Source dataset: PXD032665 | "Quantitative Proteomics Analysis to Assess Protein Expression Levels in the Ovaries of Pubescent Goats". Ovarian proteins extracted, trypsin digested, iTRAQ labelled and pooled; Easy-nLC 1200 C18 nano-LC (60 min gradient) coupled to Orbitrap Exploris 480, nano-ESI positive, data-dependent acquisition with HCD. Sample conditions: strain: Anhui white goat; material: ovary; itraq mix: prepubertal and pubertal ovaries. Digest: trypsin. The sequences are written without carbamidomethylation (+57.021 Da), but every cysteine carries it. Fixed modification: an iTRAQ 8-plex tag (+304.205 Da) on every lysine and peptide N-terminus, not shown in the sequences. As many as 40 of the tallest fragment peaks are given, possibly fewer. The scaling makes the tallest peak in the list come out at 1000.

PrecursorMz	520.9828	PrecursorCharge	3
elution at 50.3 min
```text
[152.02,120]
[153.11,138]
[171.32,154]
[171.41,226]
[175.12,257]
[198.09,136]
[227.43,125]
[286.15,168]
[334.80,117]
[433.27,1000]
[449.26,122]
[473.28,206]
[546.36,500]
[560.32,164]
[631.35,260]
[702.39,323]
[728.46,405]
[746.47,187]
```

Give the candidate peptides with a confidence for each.
QLLSLAASGLQR, probability 0.99

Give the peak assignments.
y1 = 175.12; y2-NH3 = 286.15; b1 = 433.27; y4 = 473.28; b2 = 546.36; y5 = 560.32; y6 = 631.35; y7 = 702.39; b4-H2O = 728.46; b4 = 746.47

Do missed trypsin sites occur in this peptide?
Zero missed sites.